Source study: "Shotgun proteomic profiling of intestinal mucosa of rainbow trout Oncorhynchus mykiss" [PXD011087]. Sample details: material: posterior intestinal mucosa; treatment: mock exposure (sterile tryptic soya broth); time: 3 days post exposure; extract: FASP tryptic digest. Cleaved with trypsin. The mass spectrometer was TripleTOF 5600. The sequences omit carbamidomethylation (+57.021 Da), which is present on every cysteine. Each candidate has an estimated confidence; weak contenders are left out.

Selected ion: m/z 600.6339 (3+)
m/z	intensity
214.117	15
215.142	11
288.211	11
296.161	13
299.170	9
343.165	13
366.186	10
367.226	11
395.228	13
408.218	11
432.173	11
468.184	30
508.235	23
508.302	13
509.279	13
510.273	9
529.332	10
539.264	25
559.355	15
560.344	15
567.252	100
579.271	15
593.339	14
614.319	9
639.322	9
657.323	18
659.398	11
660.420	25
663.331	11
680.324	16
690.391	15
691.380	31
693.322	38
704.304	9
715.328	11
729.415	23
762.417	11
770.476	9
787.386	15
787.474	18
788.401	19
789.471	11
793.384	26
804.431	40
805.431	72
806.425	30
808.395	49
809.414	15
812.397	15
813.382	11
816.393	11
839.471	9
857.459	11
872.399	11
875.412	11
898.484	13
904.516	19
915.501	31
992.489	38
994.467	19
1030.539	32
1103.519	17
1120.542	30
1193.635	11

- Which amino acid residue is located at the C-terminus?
  Lysine (K)

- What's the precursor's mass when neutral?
  1798.880 Da, which is the difference m/z − 1.00728 multiplied by 3.

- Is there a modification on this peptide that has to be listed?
  No, there is none to report.

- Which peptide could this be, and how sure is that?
  HTDNVIQWLNAMTEK, probability 0.90

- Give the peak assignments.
    299.170 int(LNA)
  468.184 b4
  508.235 y4
  567.252 b5
  579.271 y5
  680.324 b6
  693.322 y6
  788.401 y7-H2O
  808.395 b7
  992.489 y8
  994.467 b8
  1103.519 y9-NH3
  1120.542 y9

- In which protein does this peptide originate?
  IQ motif containing GTPase activating protein 1 (A0A8K9X8R8), residues 110 to 124; the same sequence is also encoded elsewhere (other genes: 8).

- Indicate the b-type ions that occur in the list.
  b4, b5, b6, b7 and b8.

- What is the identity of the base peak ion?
  The ion b5 accounts for m/z 567.252: the first 5 residues (HTDNV), charge 1+.

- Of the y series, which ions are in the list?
  y4, y5, y6, y8 and y9.